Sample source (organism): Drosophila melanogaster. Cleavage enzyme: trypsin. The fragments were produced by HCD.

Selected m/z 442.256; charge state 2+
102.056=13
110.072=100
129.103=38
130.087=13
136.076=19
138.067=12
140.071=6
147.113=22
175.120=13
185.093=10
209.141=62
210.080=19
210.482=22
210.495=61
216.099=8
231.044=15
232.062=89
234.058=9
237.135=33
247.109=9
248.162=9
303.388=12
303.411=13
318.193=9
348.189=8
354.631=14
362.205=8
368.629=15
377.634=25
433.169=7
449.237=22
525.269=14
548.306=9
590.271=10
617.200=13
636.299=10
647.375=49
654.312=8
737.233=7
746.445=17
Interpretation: HVVVTGGSK
P(correct): 99%
Elemental formula: C38H66N12O12 | Bond coverage: 6 of 8 | Species: Drosophila melanogaster | Measured neutral mass: 882.497 Da | Order taken from the database: G6-S8
Annotation:
147.11 → y1
348.19 → y4
449.24 → y5
548.31 → y6
647.38 → y7
746.45 → y8
237.14 → b2
129.10 → y1-18
130.09 → y1-17
318.19 → b3-18
209.14 → a2
216.10 → int(TGG)
110.07 → imm H